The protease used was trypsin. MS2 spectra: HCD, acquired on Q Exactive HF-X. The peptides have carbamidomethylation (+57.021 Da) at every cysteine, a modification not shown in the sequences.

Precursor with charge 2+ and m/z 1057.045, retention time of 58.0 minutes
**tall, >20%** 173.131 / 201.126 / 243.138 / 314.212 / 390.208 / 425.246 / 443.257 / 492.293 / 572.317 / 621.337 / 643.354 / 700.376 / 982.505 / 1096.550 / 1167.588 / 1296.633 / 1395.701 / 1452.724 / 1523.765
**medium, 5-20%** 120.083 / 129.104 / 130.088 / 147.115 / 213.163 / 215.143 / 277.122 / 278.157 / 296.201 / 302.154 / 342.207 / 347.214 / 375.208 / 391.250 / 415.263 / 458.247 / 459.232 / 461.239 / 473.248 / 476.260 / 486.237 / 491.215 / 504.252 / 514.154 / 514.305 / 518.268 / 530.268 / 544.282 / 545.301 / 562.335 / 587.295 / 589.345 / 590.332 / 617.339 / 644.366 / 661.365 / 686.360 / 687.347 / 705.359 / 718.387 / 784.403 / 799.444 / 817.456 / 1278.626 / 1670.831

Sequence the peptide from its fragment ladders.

For the precursor at m/z 1057.045 in charge state 2+, the neutral mass is 2112.075 Da.

With water plus a proton (19.018) as the starting point, the y ladder from the C-terminus reads:
y1 147.115: +128.097 = K
y2 278.157: +131.042 = M
y4 492.293: +214.136 = a gap that may be L/I + T (this step gives no order)
y5 621.337: +129.044 = E
y6 784.403: +163.066 = Y
y8 982.505: +198.102 = a gap that may be P + T (this step gives no order)
y9 1096.550: +114.045 = N
y10 1167.588: +71.038 = A
y11 1296.633: +129.045 = E
y12 1395.701: +99.068 = V
y13 1452.724: +57.023 = G
y14 1523.765: +71.041 = A
y15 1670.831: +147.066 = F
What remains between the final y ion and the whole peptide (MH+)? 442.25 = an open gap

b series read N-terminus first; origin at a proton (1.007):
b2 201.126: +200.119 = a gap that may be L/I + S, or T + V (this step gives no order)
b3 314.212: +113.086 = L/I
b4 443.257: +129.045 = E
b5 590.332: +147.075 = F
b6 661.365: +71.033 = A
b7 718.387: +57.022 = G
b8 817.456: +99.069 = V

Combined: [200.119]LEFAGVEAN[198.102]YE[214.136]MK. These steps give only the mass of each gap. Each L may be isoleucine.

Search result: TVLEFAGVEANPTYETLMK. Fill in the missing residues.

- TV: calculated 200.116, observed 200.119
- PT: calculated 198.100, observed 198.102
- TL: calculated 214.132, observed 214.136
Peptide mass: 2112.045 Da (calculated).

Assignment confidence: secure
Fragment assignments: y1 +K 147.115; y2 +M 278.157; y4 +TL 492.293; y5 +E 621.337; y6 +Y 784.403; y8 +PT 982.505; y9 +N 1096.550; y10 +A 1167.588; y11 +E 1296.633; y12 +V 1395.701; y13 +G 1452.724; y14 +A 1523.765; y15 +F 1670.831; b2 +TV 201.126; b3 +L 314.212; b4 +E 443.257; b5 +F 590.332; b6 +A 661.365; b7 +G 718.387; b8 +V 817.456; y1-H2O 129.104; y1-NH3 130.088; y11-H2O 1278.626; b3-H2O 296.201; b4-H2O 425.246; b5-H2O 572.317; b6-H2O 643.354; b7-H2O 700.376; b8-H2O 799.444; a2 173.131; a4 415.263; a5 562.335; VL internal 213.163; TL internal 215.143; LE internal 243.138; EF internal 277.122; VLE internal 342.207; FAGV internal 375.208; LEF internal 390.208; PTYETL internal 705.359; imm(F) 120.083